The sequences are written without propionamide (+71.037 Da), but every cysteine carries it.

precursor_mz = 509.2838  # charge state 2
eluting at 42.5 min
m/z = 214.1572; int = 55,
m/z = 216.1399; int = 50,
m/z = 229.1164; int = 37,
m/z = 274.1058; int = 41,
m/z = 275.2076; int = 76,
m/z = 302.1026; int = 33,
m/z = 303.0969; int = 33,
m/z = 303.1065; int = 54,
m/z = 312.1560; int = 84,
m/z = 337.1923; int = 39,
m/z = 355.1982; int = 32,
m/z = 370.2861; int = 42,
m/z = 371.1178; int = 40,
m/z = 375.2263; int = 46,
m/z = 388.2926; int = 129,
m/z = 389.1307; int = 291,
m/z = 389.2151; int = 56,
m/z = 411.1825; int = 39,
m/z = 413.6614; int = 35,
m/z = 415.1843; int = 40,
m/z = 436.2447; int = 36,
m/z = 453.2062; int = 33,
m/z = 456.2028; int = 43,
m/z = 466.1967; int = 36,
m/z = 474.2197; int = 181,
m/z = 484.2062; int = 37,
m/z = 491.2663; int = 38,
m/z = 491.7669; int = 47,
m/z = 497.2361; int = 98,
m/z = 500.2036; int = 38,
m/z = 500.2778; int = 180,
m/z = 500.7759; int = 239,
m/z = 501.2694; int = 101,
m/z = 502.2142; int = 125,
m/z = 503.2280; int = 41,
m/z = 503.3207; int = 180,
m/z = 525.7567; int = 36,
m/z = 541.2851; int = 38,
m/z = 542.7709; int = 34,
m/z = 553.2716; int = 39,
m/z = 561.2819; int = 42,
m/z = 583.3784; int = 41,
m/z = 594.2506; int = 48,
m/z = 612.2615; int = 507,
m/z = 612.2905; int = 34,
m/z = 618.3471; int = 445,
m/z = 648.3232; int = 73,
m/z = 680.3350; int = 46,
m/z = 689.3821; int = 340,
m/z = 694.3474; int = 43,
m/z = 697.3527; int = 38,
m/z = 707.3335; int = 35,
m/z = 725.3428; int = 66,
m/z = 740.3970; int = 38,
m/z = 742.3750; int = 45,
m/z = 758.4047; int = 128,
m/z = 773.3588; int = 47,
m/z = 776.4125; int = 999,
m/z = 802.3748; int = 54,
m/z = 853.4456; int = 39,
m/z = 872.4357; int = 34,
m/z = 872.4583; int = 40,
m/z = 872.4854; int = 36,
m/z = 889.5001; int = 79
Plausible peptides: {"QLSADDLKK": 0.99}
PTMs: none; Elemental formula: C43H76N12O16; Calculated monoisotopic mass: 1016.5502 Da; Mass error: +2.8 ppm; Matched intensity: 67%; Bonds covered: 7 of 8; Organism: Homo sapiens; Precursor neutral mass: 1016.553 Da
Ion assignments: 214.1572 [a2], 229.1164 [int DL], 274.1058 [int SAD], 275.2076 [y2], 312.1560 [b3-NH3], 388.2926 [y3], 389.1307 [int SADD], 415.1843 [int ADDL], 436.2447 [y8-H2O++], 497.2361 [b5-H2O], 500.2778 [precursor-H2O++], 500.7759 [precursor-NH3++], 503.3207 [y4], 612.2615 [b6-H2O], 618.3471 [y5], 689.3821 [y6], 725.3428 [b7-H2O], 758.4047 [y7-H2O], 776.4125 [y7], 853.4456 [b8-H2O], 872.4854 [y8-NH3], 889.5001 [y8]

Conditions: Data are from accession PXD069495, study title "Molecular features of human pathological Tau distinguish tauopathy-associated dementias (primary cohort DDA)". The biological source of the sample is Homo sapiens. Conditions of this sample: material: cerebral cortex; clinical group: Alzheimer disease; extract: sarkosyl-insoluble fraction. Cleaved with trypsin. The instrument used was timsTOF Pro.